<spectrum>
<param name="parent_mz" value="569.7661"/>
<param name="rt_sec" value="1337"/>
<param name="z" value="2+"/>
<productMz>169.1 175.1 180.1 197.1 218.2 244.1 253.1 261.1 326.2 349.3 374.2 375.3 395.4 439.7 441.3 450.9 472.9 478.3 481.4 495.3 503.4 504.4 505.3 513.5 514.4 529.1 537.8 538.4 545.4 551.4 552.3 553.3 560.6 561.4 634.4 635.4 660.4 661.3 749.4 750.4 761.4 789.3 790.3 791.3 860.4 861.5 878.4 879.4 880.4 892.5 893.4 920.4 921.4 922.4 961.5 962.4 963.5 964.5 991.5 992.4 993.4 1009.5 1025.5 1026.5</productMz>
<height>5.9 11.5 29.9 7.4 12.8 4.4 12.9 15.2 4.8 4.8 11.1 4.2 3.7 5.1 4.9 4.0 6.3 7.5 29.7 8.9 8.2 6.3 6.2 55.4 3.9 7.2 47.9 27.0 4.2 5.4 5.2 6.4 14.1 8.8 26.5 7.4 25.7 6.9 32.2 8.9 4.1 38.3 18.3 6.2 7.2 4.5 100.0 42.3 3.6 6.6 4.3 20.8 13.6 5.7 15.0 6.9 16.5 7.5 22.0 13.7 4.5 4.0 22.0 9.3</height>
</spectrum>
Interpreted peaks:
m/z 175.1: y_1 +R
m/z 374.2: y_3 +AK
m/z 503.4: y_4 +E
m/z 634.4: y_5 +M
m/z 749.4: y_6 +D
m/z 878.4: y_7 +E
m/z 439.7: y_7²⁺
m/z 1025.5: y_8 +M[+15.9949]
m/z 513.5: y_8²⁺
m/z 261.1: b_2 +IM[+15.9949]
m/z 964.5: b_8
m/z 860.4: y_7-H2O
m/z 635.4: y_5 13C
m/z 750.4: y_6 13C
m/z 861.5: y_7-H2O 13C
m/z 879.4: y_7 13C
m/z 1026.5: y_8 13C
Plausible peptides:
- IM[+15.9949]EDMEAKR: almost certain, 99%
Molecular formula: C45H79N13O17S2
Monoisotopic mass: 1137.5158 Da
Mass error: +1.6 ppm
Share of listed intensity explained: 41%
Backbone bonds with an ion: 7 of 8
Neutral mass: 1137.518 Da

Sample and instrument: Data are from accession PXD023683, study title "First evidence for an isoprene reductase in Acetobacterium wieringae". An anaerobic enrichment culture dominated by Acetobacterium wieringae (with a minor Comamonas sp.) was grown on H2/bicarbonate with or without isoprene to find proteins involved in isoprene reduction to methylbutene. Label-free comparative metaproteomics of replicate cultures from both conditions was combined with metagenome-assembled genomes. Sample details: organism: enrichment culture (Acetobacterium wieringae and Comamonas sp.); material: cells; medium: H2/bicarbonate minimal medium; treatment: isoprene; time: 10 days. Peptides were produced with trypsin as the protease. Fragmentation was carried out by HCD, with Orbitrap Fusion Lumos as the instrument. MS2 resolution: low (0.5 m/z tolerance).